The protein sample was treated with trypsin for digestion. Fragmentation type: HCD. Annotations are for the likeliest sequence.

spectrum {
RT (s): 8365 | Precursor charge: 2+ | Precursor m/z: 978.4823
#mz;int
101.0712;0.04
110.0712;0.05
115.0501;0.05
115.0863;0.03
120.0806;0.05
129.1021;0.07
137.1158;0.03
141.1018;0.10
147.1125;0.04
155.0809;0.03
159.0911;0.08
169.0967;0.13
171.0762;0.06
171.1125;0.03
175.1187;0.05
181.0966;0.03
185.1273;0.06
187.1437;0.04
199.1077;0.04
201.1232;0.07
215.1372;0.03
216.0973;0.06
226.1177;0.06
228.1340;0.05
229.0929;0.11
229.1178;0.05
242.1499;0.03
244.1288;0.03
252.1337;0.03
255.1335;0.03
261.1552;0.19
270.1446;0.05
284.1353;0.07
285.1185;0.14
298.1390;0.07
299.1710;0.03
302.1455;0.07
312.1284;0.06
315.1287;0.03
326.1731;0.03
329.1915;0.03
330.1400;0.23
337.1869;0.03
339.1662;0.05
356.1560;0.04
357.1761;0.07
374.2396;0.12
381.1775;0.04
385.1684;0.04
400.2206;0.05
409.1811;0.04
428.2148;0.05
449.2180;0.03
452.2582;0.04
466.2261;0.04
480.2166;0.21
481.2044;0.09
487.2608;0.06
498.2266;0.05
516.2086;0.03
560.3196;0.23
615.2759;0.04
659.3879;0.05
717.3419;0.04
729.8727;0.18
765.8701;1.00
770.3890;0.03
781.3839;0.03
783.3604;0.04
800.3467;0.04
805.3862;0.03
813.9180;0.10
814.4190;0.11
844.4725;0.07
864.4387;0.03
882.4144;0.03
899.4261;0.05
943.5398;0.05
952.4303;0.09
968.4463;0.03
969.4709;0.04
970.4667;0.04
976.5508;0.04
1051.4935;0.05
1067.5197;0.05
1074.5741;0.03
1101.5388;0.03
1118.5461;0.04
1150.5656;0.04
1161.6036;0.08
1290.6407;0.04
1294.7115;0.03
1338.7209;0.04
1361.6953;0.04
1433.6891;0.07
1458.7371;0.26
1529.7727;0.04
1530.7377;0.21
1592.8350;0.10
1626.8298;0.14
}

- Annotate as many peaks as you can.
  147.1125 [y1 +K] | 261.1552 [y2 +N] | 374.2396 [y3 +I] | 560.3196 [y4 +W] | 659.3879 [y5 +V] | 844.4725 [y7 +NA] | 943.5398 [y8 +V] | 1074.5741 [y9 +M] | 1161.6036 [y10 +S] | 1290.6407 [y11 +E] | 1361.6953 [y12 +A] | 1458.7371 [y13 +P] | 729.8727 [y13^2+] | 1529.7727 [y14 +A] | 1626.8298 [y15 +P] | 813.9180 [y15^2+] | 864.4387 [y16^2+ +T] | 115.0501 [b2 +GG] | 229.0929 [b3 +N] | 330.1400 [b4 +T] | 498.2266 [b6 +PA] | 129.1021 [y1-H2O] | 244.1288 [y2-NH3] | 312.1284 [b4-H2O] | 409.1811 [b5-H2O] | 480.2166 [b6-H2O] | 481.2044 [b6-NH3] | 302.1455 [a4] | 969.4709 [parent-H2O^2+] | 252.1337 [internal TPA-H2O] | 270.1446 [internal TPA] | 298.1390 [internal PAE] | 337.1869 [internal PAPA] | 385.1684 [internal PAES] | 466.2261 [internal PAPAE] | 516.2086 [internal PAESM] | 615.2759 [internal PAESMV] | 159.0911 [immonium W] | 814.4190 [y15^2+ iso1]

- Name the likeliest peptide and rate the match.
  GGNTPAPAESMVNAVWINK - 0.99